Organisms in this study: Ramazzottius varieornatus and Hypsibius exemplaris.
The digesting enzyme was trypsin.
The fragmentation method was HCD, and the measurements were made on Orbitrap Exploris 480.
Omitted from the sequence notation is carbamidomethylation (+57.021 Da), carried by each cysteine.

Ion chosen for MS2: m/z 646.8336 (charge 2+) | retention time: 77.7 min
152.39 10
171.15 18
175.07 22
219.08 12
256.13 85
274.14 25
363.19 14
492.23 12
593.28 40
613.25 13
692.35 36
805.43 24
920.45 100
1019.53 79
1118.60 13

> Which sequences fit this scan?
SSVVDLVTETDK
How sure: 99%

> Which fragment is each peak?
920.45 -> y8 | 256.13 -> b3-18 | 1019.53 -> y9 | 593.28 -> y5 | 692.35 -> y6 | 274.14 -> b3 | 805.43 -> y7 | 175.07 -> b2 | 363.19 -> y3 | 1118.60 -> y10 | 492.23 -> y4

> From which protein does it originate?
Inositol-1-monophosphatase (RvY_07020-1, A0A1D1V0J0, Ramazzottius varieornatus), residues 42 to 53 (not unique: other genes encoding it, 1).

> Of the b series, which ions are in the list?
b2 and b3.